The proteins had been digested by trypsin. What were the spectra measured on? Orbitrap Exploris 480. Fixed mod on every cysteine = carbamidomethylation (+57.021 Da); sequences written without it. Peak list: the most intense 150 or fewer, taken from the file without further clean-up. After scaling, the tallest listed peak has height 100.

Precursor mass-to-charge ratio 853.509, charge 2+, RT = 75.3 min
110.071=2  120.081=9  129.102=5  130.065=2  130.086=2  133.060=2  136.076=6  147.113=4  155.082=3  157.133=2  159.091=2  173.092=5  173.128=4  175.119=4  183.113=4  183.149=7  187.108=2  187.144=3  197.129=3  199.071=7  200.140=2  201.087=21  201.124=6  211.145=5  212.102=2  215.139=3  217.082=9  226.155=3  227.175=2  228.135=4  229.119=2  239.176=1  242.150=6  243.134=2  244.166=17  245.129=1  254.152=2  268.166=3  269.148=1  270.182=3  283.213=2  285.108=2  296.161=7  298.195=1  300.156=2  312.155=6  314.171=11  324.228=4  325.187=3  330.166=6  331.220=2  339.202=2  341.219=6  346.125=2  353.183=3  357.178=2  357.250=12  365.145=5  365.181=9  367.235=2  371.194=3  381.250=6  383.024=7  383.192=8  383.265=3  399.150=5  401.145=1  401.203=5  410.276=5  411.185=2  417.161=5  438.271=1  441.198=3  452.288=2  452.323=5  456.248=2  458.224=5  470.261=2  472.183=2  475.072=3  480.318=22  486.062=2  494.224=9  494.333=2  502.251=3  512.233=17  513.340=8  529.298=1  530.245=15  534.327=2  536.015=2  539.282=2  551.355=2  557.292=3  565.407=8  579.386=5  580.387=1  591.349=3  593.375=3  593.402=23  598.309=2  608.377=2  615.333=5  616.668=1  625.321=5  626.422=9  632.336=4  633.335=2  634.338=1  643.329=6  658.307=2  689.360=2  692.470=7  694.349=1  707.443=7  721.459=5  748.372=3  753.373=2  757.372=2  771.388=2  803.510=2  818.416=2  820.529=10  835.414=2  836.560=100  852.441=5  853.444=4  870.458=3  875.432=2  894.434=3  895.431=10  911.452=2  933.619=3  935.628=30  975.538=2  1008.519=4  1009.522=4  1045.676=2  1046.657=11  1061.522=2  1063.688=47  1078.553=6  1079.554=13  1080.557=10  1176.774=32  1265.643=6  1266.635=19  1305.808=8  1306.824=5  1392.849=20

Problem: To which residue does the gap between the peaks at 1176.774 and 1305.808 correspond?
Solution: Spacing 129.034 -> glutamate (E), residue mass 129.043.

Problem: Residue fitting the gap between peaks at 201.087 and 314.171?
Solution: The interval measures 113.084 and matches leucine or isoleucine (L/I), residue mass 113.084.

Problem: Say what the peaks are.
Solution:
m/z 147.11: y1 +K
m/z 244.17: y2 +P
m/z 357.25: y3 +L
m/z 513.34: y5 +GV
m/z 626.42: y6 +L
m/z 836.56: y8 +PI
m/z 935.63: y9 +V
m/z 1063.69: y10 +Q
m/z 1176.77: y11 +I
m/z 1305.81: y12 +E
m/z 1392.85: y13 +S
m/z 201.09: b2 +EA
m/z 314.17: b3 +L
m/z 401.20: b4 +S
m/z 530.25: b5 +E
m/z 643.33: b6 +I
m/z 771.39: b7 +Q
m/z 870.46: b8 +V
m/z 129.10: y1-H2O
m/z 130.09: y1-NH3
m/z 226.16: y2-H2O
m/z 1046.66: y10-NH3
m/z 296.16: b3-H2O
m/z 383.19: b4-H2O
m/z 512.23: b5-H2O
m/z 625.32: b6-H2O
m/z 753.37: b7-H2O
m/z 173.09: a2
m/z 502.25: a5
m/z 615.33: a6
m/z 173.13: int. LS-CO
m/z 183.11: int. LS-H2O
m/z 183.15: int. PI-CO
m/z 197.13: int. VP
m/z 199.07: int. SE-H2O
m/z 200.14: int. QV-CO
m/z 201.12: int. LS
m/z 211.15: int. PI
m/z 215.14: int. EI-CO
m/z 217.08: int. SE
m/z 227.18: int. IL
m/z 228.14: int. QV
m/z 242.15: int. IQ
m/z 243.13: int. EI
m/z 270.18: int. LGV
m/z 312.16: int. LSE-H2O
m/z 324.23: int. PIL
m/z 325.19: int. QVP
m/z 330.17: int. LSE
m/z 341.22: int. IQV
m/z 353.18: int. EIQ-H2O
m/z 367.24: int. GVLP
m/z 371.19: int. EIQ
m/z 381.25: int. PILG
m/z 383.27: int. ILGV
m/z 438.27: int. IQVP
m/z 458.22: int. SEIQ
m/z 470.26: int. EIQV
m/z 480.32: int. PILGV
m/z 593.40: int. PILGVL

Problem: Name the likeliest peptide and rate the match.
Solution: EALSEIQVPILGVLPK (secure)

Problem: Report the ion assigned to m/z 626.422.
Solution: The signal at m/z 626.422 corresponds to y6, namely the last 6 residues (LGVLPK), charge 1+.

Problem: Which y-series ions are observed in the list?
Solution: y1, y2, y3, y5, y6, y8, y9, y10, y11, y12 and y13.

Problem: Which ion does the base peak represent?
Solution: The signal at m/z 836.560 is annotated y8: the last 8 residues (PILGVLPK), charge 1+.

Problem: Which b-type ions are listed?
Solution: b2, b3, b4, b5, b6, b7 and b8.